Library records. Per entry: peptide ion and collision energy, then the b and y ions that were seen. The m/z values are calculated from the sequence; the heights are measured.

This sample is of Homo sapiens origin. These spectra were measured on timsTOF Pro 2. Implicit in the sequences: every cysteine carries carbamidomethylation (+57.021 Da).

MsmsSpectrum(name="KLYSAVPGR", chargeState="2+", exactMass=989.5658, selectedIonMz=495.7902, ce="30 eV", ions={329.193: (48, "y3"), 405.250: (97, "b3"), 499.299: (52, "y5"), 586.331: (42, "y6"), 749.394: (100, "y7")})

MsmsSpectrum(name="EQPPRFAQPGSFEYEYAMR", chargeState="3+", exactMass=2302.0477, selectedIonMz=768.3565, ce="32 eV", ions={258.108: (19, "b2"), 306.159: (11, "y2"), 377.197: (27, "y3"), 413.714: (37, "b7^2"), 416.687: (27, "y6^2"), 477.743: (39, "b8^2"), 481.208: (4, "y7^2"), 526.270: (21, "b9^2"), 540.260: (51, "y4"), 554.742: (23, "y8^2"), 554.780: (17, "b10^2"), 598.258: (22, "y9^2"), 598.296: (12, "b11^2"), 608.315: (18, "b5"), 669.302: (42, "y5"), 671.831: (13, "b12^2"), 675.295: (41, "y11^2"), 736.352: (20, "b13^2"), 739.324: (27, "y12^2"), 755.383: (4, "b6"), 826.421: (10, "b7"), 832.366: (59, "y6"), 882.405: (26, "b15^2"), 954.479: (77, "b8"), 961.408: (33, "y7"), 974.954: (25, "y16^2"), 999.455: (9, "b17^2"), 1023.481: (100, "y17^2"), 1108.477: (31, "y8"), 1108.553: (4, "b10"), 1195.509: (15, "y9"), 1195.585: (7, "b11"), 1252.530: (22, "y10"), 1342.654: (23, "b12"), 1349.583: (31, "y11"), 1471.696: (4, "b13"), 1477.642: (14, "y12")})

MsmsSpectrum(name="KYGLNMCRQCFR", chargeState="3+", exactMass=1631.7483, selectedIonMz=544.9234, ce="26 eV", ions={529.228: (27, "y7^2"), 576.314: (34, "b5"), 586.250: (57, "y8^2"), 610.277: (17, "y4"), 671.302: (45, "y10^2"), 752.834: (100, "y11^2")})

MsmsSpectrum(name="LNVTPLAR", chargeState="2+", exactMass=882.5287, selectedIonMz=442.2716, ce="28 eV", ions={246.156: (28, "y2"), 327.203: (32, "b3"), 359.240: (30, "y3"), 428.250: (25, "b4"), 456.293: (90, "y4"), 525.303: (20, "b5"), 557.341: (91, "y5"), 638.387: (29, "b6"), 656.409: (100, "y6"), 770.452: (13, "y7")})

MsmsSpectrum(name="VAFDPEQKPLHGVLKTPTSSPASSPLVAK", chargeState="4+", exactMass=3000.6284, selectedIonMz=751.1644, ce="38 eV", ions={218.150: (74, "y2"), 317.218: (48, "y3"), 433.208: (46, "b4"), 435.258: (96, "y9^2"), 478.774: (47, "y10^2"), 527.355: (77, "y5"), 614.387: (13, "y6"), 621.340: (56, "y13^2"), 671.864: (63, "y14^2"), 701.419: (25, "y7"), 772.456: (23, "y8"), 830.464: (22, "b15^2"), 869.509: (59, "y9"), 870.499: (25, "y18^2"), 880.988: (100, "b16^2"), 980.039: (31, "b18^2"), 1043.573: (34, "y11"), 1044.097: (74, "y21^2"), 1108.144: (55, "y22^2"), 1144.621: (25, "y12"), 1241.674: (34, "y13"), 1418.743: (53, "b13")})

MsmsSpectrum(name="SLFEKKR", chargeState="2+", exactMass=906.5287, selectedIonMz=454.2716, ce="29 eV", ions={303.214: (37, "y2"), 431.309: (62, "y3"), 560.352: (100, "y4"), 707.420: (96, "y5"), 820.504: (29, "y6")})

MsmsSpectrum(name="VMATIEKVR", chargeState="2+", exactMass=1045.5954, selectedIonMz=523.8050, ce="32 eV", ions={274.187: (40, "y2"), 302.153: (59, "b3"), 402.282: (55, "y3"), 516.285: (31, "b5"), 531.325: (45, "y4"), 644.409: (75, "y5"), 745.457: (100, "y6"), 816.494: (59, "y7"), 947.534: (74, "y8")})

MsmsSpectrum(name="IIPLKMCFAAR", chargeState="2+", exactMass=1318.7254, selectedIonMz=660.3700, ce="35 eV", ions={317.193: (26, "y3"), 624.292: (26, "y5"), 755.333: (100, "y6"), 883.428: (79, "y7"), 1093.565: (68, "y9")})

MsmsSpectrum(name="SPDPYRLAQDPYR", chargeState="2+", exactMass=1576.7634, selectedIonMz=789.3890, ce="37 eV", ions={435.235: (100, "y3"), 550.262: (6, "y4"), 716.336: (15, "b6"), 862.442: (22, "y7"), 900.457: (12, "b8"), 1028.516: (7, "b9"), 1143.543: (33, "b10"), 1403.659: (13, "b12")})